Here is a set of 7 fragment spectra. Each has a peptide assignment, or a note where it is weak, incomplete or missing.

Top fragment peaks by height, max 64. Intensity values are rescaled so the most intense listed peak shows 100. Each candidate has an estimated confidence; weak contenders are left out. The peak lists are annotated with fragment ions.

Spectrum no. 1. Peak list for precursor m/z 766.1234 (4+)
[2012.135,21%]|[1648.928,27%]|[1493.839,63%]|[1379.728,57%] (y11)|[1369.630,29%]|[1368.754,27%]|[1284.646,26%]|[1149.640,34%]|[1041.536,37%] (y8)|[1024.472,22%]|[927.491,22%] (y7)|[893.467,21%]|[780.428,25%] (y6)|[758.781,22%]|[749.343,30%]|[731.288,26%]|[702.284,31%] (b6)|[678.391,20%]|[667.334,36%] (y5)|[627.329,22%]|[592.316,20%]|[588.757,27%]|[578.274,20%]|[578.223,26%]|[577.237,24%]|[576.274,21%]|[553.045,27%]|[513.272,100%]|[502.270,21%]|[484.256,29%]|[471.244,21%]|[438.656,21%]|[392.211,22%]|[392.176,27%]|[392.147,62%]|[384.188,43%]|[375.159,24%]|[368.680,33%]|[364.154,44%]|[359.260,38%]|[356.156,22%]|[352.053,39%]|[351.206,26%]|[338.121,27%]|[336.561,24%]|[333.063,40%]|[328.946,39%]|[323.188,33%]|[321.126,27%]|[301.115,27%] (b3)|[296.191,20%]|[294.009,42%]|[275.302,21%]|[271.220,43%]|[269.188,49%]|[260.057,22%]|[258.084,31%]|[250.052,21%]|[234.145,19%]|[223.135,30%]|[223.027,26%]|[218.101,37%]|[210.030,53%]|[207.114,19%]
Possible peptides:
1) DGQTNWYNITVFNEPQINFLTEYVR (0.90)
Precursor mass error: +0.9 ppm; Bond coverage: 7 of 24; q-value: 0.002; Taxon: Saccharomyces cerevisiae; Measured neutral mass: 3060.464 Da

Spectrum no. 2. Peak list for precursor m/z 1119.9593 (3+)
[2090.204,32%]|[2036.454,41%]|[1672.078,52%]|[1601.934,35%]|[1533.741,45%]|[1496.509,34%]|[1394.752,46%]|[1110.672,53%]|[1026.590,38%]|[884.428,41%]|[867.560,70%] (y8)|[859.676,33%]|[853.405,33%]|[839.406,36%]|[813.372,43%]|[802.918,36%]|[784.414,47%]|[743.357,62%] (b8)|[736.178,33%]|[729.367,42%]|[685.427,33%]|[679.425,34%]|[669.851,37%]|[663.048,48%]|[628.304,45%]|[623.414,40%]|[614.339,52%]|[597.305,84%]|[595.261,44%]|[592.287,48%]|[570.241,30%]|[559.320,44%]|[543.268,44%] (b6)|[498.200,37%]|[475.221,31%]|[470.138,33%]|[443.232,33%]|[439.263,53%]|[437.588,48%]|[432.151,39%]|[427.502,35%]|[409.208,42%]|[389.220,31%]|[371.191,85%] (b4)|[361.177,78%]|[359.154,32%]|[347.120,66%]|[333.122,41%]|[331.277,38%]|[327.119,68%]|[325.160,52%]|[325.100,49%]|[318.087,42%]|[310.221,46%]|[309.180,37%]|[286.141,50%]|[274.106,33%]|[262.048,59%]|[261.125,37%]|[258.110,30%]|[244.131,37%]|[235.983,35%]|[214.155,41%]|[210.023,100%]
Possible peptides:
1) DLAAATAESAPNAAILVISNPVNSTVPIVAQVLK (0.60)
2) another sequence or form (0.40)
Measured neutral mass: 3356.856 Da

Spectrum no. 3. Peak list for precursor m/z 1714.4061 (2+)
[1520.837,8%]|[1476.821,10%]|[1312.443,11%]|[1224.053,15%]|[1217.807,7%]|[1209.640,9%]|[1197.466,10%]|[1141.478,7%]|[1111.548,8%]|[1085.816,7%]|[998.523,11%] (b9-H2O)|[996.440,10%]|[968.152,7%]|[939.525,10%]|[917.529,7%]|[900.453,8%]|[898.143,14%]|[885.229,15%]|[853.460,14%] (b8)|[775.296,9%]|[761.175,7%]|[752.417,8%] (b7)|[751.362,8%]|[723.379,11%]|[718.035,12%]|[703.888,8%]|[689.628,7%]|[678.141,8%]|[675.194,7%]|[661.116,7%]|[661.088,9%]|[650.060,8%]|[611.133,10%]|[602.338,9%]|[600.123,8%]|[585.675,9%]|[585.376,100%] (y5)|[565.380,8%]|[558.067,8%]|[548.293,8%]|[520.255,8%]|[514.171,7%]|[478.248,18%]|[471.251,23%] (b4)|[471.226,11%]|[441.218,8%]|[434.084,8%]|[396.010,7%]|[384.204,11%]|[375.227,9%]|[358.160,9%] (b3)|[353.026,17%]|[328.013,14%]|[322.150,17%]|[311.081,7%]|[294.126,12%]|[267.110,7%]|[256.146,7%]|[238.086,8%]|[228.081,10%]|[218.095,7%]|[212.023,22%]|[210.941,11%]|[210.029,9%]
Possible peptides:
1) [+42.0106]-SDLLPLATYSLNVEPYTPVPAIDVTMPITVR (0.60)
2) another sequence or form (0.40)
Measured neutral mass: 3426.798 Da

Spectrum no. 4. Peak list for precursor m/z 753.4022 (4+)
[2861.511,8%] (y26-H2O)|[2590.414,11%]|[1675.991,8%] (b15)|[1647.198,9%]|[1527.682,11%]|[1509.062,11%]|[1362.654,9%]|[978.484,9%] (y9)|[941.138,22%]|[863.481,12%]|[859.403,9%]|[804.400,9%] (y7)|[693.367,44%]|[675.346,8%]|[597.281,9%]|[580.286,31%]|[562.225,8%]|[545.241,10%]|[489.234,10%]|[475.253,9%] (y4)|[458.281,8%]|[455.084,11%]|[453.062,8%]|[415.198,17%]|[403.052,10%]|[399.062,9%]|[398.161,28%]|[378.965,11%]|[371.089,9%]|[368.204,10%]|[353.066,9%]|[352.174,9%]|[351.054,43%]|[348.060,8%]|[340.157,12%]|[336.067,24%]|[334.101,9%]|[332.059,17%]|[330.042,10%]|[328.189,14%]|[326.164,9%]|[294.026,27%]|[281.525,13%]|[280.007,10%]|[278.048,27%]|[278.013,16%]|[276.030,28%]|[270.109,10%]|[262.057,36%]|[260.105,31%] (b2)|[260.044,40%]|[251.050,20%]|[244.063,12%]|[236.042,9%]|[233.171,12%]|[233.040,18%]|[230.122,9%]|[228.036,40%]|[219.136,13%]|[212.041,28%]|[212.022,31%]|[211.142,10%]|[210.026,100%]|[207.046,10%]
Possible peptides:
1) MQIFVKTLTGKTITLEVESSDTIDNVK (0.60)
2) another sequence or form (0.40)
Measured neutral mass: 3009.580 Da

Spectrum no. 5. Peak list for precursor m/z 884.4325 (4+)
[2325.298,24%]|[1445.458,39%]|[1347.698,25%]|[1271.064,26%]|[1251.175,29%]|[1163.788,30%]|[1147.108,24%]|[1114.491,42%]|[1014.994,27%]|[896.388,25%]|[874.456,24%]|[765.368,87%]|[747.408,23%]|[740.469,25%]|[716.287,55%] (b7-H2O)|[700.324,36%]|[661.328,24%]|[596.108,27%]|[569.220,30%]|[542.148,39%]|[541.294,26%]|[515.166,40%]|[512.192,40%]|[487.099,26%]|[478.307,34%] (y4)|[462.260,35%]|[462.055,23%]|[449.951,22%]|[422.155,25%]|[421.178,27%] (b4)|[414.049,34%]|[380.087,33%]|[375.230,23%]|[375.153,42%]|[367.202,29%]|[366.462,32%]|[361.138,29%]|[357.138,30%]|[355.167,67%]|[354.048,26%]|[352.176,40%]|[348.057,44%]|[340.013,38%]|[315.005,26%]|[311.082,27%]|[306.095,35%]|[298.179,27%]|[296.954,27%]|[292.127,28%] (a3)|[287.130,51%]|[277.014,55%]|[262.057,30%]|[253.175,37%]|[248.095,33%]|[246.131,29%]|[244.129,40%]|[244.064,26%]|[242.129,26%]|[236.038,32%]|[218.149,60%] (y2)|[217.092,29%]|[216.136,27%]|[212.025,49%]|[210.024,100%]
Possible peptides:
1) FGDTPSEPSDTLFLGNLSFNADRDAIFELFAK (0.60)
2) another sequence or form (0.40)
Measured neutral mass: 3533.701 Da

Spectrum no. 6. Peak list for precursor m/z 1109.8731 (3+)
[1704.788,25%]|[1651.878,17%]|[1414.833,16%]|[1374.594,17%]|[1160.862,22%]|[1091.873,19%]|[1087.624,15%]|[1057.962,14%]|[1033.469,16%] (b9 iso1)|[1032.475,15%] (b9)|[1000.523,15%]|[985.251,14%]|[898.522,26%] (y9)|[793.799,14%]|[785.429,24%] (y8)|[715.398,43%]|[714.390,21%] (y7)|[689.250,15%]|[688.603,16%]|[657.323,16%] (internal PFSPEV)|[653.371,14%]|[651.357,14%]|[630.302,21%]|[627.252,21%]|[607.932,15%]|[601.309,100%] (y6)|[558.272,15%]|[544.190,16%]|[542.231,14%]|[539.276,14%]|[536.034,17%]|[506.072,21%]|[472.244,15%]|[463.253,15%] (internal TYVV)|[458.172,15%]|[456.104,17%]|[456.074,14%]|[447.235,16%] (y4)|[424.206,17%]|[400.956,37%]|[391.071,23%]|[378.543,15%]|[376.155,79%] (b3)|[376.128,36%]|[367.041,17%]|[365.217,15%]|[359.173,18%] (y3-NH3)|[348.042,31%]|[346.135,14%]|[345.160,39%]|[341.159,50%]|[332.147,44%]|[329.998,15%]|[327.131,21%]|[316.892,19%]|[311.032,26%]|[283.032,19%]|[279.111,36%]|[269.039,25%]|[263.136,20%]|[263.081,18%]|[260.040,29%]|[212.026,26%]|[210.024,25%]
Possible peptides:
1) M[+15.9949]DLPFSPEVNVYDTEDTYVVVLALPGANSR (0.60)
2) another sequence or form (0.40)
Measured neutral mass: 3326.597 Da

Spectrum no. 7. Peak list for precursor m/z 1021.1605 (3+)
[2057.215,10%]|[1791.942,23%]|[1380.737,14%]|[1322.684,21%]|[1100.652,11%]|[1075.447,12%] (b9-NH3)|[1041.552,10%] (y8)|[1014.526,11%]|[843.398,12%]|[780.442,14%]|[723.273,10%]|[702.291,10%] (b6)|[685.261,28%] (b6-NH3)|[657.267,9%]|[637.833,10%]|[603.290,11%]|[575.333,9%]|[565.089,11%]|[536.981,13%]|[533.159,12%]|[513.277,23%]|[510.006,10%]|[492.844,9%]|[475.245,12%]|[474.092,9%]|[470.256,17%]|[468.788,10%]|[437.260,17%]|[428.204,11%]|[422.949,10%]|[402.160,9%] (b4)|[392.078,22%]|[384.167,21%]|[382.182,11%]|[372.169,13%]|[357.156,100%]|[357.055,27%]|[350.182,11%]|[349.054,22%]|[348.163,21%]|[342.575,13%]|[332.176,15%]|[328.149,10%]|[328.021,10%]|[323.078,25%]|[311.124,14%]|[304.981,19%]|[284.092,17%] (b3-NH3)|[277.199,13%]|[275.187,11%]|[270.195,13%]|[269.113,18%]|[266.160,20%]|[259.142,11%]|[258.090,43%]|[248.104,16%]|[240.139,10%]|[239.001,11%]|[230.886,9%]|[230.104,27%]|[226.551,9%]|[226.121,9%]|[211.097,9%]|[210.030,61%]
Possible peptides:
1) DGQTNWYNITVFNEPQINFLTEYVR (0.60)
2) another sequence or form (0.40)
Measured neutral mass: 3060.460 Da

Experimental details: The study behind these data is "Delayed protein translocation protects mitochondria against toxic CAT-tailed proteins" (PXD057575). Source species: Saccharomyces cerevisiae. For digestion, trypsin was used. The peptides were measured on impact II. Fragment m/z values are singly charged equivalents where a charge could be assigned, and as recorded otherwise.